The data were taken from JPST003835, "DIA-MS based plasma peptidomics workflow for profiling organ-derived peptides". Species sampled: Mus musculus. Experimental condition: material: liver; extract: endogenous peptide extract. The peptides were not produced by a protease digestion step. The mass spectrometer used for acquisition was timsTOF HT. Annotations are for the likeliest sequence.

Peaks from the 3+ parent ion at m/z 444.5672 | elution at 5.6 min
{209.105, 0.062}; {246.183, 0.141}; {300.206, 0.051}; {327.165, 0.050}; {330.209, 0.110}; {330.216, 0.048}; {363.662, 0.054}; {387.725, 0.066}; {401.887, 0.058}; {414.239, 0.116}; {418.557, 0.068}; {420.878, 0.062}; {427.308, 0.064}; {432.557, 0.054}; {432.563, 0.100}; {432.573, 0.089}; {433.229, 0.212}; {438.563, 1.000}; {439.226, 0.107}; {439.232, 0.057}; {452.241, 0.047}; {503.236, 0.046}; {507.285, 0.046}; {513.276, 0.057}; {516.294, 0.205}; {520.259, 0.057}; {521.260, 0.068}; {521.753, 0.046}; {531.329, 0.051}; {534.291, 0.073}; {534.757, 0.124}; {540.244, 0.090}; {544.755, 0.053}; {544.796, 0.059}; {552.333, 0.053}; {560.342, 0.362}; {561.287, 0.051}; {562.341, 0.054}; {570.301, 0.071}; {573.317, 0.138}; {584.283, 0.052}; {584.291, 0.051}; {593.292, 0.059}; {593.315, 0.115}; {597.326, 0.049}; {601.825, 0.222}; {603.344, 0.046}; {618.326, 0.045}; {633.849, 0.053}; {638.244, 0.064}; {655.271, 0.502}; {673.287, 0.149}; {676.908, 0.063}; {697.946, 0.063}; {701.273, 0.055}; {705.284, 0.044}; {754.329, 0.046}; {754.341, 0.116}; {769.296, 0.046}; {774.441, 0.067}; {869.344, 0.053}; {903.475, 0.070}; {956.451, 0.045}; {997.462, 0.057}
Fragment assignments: prec-18^3+ = 438.563 | b(6)-18 = 655.271 | y(5) = 560.342 | y(11)^2+ = 601.825 | y(9)^2+ = 516.294 | b(6) = 673.287 | y(2) = 246.183 | y(10)^2+ = 573.317 | b(10)-18^2+ = 534.757 | internal VDKA = 414.239 | b(7)-18 = 754.341 | y(11)-17^2+ = 593.315 | y(6)^2+ = 330.209 | b(5)-18 = 540.244 | y(8) = 903.475 | y(7) = 774.441 | y(7)^2+ = 387.725 | y(4)-18 = 427.308 | b(11)^2+ = 593.292 | b(9)-18 = 997.462 | b(11)-18^2+ = 584.283 | y(8)^2+ = 452.241 | y(9)-18^2+ = 507.285
Proposed peptide: EGNKEDVDKAVK (confidence 0.99)
Mods: none
Calculated monoisotopic mass: 1330.6729 Da
Mass error: +5.2 ppm
Source protein: Aldehyde dehydrogenase, mitochondrial (Aldh2, P47738)
Organism: Mus musculus
Stretches of unproven order: D8-A10